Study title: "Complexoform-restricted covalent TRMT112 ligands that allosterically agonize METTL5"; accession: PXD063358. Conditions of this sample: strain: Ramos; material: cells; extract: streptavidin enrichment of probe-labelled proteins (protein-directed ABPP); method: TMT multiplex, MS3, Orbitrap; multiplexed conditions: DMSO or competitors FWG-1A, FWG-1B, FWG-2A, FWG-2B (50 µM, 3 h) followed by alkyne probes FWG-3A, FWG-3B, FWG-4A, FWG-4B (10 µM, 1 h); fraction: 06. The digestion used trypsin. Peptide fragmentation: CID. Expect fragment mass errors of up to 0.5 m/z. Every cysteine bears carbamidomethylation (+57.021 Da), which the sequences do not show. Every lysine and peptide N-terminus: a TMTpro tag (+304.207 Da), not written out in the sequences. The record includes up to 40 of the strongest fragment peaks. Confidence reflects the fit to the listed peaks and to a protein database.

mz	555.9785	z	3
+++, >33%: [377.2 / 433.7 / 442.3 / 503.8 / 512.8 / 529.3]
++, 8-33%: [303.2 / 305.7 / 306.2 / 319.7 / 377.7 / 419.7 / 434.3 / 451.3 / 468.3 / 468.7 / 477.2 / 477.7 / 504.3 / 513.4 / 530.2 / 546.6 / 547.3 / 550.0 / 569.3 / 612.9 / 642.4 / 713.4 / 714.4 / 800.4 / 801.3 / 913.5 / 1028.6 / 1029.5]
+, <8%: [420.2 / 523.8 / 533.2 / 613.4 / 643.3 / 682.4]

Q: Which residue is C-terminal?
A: Arginine, written R.

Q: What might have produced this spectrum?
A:
1) HPVDISAIPEQR | 0.99

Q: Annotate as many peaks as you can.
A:
ion	m/z
y2	303.2
y4	529.3
y5	642.4
y6	713.4
y7	800.4
y8	913.5
y9	1028.6
y11 2+	612.9
b1	442.3
b3 2+	319.7
b4 2+	377.2
b5 2+	433.7
b6 2+	477.2
b7 2+	512.8
b8 2+	569.3
b10 2+	682.4
b6-H2O 2+	468.3
b7-H2O 2+	503.8
precursor-H2O 3+	550.0
y4 M+1	530.2
y5 M+1	643.3
y6 M+1	714.4
y7 M+1	801.3
y9 M+1	1029.5

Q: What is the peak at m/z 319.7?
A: m/z 319.7 is labelled b3 2+, which refers to the first 3 residues (HPV), charge 2+.

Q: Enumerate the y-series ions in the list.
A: y2, y4, y5, y6, y7, y8, y9 and y11.

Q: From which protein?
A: Lysine-specific demethylase 4B (KDM4B, O94953), residues 836 to 847.

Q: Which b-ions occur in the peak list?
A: b1, b3, b4, b5, b6, b7, b8 and b10.